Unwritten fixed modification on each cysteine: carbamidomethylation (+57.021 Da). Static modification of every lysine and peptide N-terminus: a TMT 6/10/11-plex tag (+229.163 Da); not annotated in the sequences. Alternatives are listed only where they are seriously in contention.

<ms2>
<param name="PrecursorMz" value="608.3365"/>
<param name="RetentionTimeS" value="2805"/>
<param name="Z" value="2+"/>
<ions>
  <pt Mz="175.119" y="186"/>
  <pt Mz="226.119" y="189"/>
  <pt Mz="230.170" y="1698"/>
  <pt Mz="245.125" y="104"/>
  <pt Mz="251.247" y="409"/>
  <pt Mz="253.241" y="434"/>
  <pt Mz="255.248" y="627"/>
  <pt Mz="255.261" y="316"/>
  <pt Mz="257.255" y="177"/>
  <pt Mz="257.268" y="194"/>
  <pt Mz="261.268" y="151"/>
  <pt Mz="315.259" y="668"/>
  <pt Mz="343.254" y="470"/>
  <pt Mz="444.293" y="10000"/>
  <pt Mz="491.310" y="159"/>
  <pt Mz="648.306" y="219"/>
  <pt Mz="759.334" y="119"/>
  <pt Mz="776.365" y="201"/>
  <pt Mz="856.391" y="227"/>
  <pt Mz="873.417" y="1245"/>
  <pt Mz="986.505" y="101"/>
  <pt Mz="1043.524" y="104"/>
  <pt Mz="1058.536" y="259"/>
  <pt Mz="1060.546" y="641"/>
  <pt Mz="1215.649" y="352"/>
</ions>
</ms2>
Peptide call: LPQGQGGSSR
Conf.: very likely
Elemental formula: C47[13C]4H87N16[15N]O17 | Calculated mass: 1214.6570 Da | Error: +1.2 ppm | Explained intensity: 27% | Bonds covered: 4 of 9 | From protein: Nucleolin (A0A3Q2CX89) | Precursor neutral mass: 1214.658 Da
Ions assigned:
- 175.119: y(1)
- 230.170: intact tag
- 245.125: y(2)-NH3
- 315.259: a(1)
- 343.254: b(1)
- 648.306: y(7)
- 759.334: y(8)-NH3
- 776.365: y(8)
- 856.391: y(9)-NH3
- 873.417: y(9)

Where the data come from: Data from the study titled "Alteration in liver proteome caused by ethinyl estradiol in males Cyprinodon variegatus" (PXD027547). Organism of origin: Cyprinodon variegatus. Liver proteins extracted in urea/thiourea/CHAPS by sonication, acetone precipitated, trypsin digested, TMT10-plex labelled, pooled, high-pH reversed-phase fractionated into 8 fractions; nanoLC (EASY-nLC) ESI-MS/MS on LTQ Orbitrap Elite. Experimental condition: run type: fraction series; material: liver; sex: male; TMT mix: 5 ethinyl estradiol 100 ng/L pools and 5 solvent control (DMSO) pools; time: 7 days exposure. Digest: trypsin. Which instrument? LTQ Orbitrap Elite.